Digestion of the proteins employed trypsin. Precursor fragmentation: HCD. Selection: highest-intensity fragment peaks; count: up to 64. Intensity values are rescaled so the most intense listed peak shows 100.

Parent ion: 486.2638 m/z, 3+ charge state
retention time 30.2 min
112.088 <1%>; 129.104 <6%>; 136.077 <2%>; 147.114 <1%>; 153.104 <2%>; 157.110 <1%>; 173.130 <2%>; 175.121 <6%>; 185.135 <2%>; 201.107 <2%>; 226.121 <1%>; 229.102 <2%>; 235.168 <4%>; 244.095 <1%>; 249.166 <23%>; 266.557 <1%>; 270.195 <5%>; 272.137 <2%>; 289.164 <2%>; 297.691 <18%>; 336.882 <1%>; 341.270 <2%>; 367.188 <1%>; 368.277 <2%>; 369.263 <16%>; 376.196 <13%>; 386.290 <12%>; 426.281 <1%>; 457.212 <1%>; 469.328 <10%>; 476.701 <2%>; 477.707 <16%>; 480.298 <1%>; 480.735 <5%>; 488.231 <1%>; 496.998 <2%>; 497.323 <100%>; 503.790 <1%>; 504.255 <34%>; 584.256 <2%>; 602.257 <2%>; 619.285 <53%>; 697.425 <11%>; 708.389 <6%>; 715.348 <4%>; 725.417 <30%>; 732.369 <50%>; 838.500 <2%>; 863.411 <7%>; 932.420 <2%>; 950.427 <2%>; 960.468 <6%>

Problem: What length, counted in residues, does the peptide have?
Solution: Residues: 12.

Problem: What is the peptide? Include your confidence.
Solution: RIVQPMIDQSNR
ID confidence: 99%

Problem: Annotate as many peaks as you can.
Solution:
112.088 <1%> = Imm-R-NH3; 129.104 <6%> = n/a; 136.077 <2%> = n/a; 147.114 <1%> = n/a; 153.104 <2%> = n/a; 157.110 <1%> = y1-H2O; 173.130 <2%> = n/a; 175.121 <6%> = y1; 185.135 <2%> = b3^2; 201.107 <2%> = internal-PM-CO; 226.121 <1%> = internal-QP; 229.102 <2%> = internal-PM; 235.168 <4%> = n/a; 244.095 <1%> = internal-DQ; 249.166 <23%> = b4^2; 266.557 <1%> = n/a; 270.195 <5%> = b2; 272.137 <2%> = y2-NH3; 289.164 <2%> = y2; 297.691 <18%> = b5^2; 336.882 <1%> = n/a; 341.270 <2%> = a3; 367.188 <1%> = n/a; 368.277 <2%> = n/a; 369.263 <16%> = b3; 376.196 <13%> = y3; 386.290 <12%> = n/a; 426.281 <1%> = n/a; 457.212 <1%> = internal-PMID; 469.328 <10%> = a4; 476.701 <2%> = n/a; 477.707 <16%> = n/a; 480.298 <1%> = b4-NH3; 480.735 <5%> = y8^2; 488.231 <1%> = n/a; 496.998 <2%> = n/a; 497.323 <100%> = b4; 503.790 <1%> = n/a; 504.255 <34%> = y4; 584.256 <2%> = n/a; 602.257 <2%> = y5-NH3; 619.285 <53%> = y5; 697.425 <11%> = a6; 708.389 <6%> = b6-NH3; 715.348 <4%> = y6-NH3; 725.417 <30%> = b6; 732.369 <50%> = y6; 838.500 <2%> = b7; 863.411 <7%> = y7; 932.420 <2%> = n/a; 950.427 <2%> = n/a; 960.468 <6%> = y8

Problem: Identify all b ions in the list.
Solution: b2, b3, b4, b5, b6 and b7.

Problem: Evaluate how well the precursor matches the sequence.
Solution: From the calculated m/z, 486.2612, an error of +5.4 ppm follows.